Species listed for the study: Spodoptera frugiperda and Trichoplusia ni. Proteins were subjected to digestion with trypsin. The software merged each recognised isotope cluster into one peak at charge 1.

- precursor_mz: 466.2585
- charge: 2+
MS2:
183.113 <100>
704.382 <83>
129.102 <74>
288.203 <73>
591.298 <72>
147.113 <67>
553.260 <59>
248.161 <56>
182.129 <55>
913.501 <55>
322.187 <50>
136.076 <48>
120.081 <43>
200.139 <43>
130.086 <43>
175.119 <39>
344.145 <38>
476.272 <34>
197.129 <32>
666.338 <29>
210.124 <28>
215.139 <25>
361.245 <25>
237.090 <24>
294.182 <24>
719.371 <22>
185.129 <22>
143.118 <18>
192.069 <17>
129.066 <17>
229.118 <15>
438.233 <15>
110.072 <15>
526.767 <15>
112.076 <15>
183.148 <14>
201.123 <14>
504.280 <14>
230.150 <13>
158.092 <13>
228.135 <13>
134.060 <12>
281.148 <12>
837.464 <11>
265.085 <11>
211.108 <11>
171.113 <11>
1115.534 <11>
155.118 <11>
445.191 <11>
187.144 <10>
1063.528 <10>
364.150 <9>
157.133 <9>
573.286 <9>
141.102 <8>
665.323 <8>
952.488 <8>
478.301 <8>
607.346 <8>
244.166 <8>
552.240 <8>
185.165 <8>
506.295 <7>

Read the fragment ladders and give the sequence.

Given a precursor m/z of 466.2585 and a charge of 2+, the neutral mass equals 930.502 Da.

y ions read from the C-terminal end; the starting point is water plus a proton (19.018):
y1 147.113: +128.095 = K
y2 248.161: +101.048 = T
y3 361.245: +113.084 = L/I
y4 476.272: +115.027 = D
y5 591.298: +115.026 = D
y6 704.382: +113.084 = L/I
Last y ion to whole peptide (MH+): 227.13 = a gap (could be A + R, or L/I + N, or Q + V, in either order)

Result: <227.13>LDDLTK, incomplete where a mass is shown. L = Leu or Ile.

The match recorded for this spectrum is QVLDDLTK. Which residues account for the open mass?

- QV: calculated 227.127, observed 227.13
Total: 930.502 Da calculated, 930.502 Da from the precursor.

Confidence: 99%
What each peak is: y1-H2O 129.10, y1-NH3 130.09, y1 147.11, a2 200.14, b2-H2O 210.12, b2-NH3 211.11, b2 228.14, y2-H2O 230.15, y2 248.16, internal-LDD 344.15, y3 361.25, b4-H2O 438.23, internal-DDLT 445.19, y4 476.27, b5-H2O 553.26, y5-H2O 573.29, y5 591.30, y6 704.38